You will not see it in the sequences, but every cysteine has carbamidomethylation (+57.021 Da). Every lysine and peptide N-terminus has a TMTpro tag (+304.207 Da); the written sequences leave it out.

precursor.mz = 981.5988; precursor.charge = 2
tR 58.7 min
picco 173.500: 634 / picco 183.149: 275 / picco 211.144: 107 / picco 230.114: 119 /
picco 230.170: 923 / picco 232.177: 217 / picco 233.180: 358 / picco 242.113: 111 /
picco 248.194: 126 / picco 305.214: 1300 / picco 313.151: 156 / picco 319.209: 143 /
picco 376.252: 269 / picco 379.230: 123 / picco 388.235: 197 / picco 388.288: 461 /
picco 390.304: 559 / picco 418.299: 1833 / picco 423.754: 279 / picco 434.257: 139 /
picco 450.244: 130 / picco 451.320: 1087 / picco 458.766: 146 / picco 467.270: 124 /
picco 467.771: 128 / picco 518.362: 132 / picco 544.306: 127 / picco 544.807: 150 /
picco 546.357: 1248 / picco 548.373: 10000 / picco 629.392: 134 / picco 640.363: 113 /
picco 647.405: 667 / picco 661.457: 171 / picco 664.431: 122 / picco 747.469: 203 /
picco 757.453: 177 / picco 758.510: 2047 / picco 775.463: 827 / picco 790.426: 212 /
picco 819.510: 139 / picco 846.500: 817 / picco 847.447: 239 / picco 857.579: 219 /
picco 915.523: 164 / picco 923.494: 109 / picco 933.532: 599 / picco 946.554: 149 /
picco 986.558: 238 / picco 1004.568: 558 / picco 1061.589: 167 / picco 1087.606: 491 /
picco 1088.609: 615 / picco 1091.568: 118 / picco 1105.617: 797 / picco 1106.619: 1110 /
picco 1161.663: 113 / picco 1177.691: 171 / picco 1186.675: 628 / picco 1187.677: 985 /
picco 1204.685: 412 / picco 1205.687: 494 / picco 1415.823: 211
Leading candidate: LQTQASATVPIPK (secure)
Modifications: only the fixed ones | Molecular formula: C76[13C]14H154N18[15N]4O25 | Stretches of unproven order: none
Fragment assignments: int(PI-CO) = 183.15 | int(PI) = 211.14 | int(QT) = 230.11 | tag ion = 305.21 | a1 = 390.30 | b1 = 418.30 | y1 = 451.32 | a2 = 518.36 | b2 = 546.36 | y2 = 548.37 | b3-H2O = 629.39 | b3 = 647.41 | y3 = 661.46 | a4 = 747.47 | b4-H2O = 757.45 | y4 = 758.51 | b4 = 775.46 | b5 = 846.50 | y5 = 857.58 | b6-H2O = 915.52 | b6 = 933.53 | b7-H2O = 986.56 | b7 = 1004.57 | b8-H2O = 1087.61 | b8-H2O M+1 = 1088.61 | b8 = 1105.62 | b9-H2O = 1186.68 | b9 = 1204.69 | b9 M+1 = 1205.69

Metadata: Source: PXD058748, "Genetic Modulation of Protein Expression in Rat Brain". Biological source: Rattus norvegicus. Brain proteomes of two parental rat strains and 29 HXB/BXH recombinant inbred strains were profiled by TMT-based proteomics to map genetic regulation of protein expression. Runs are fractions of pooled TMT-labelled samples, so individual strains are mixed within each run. Experimental condition: material: whole brain. Peptides were produced with trypsin as the protease. The mass spectrometer used was Orbitrap Fusion, with HCD as the fragmentation method.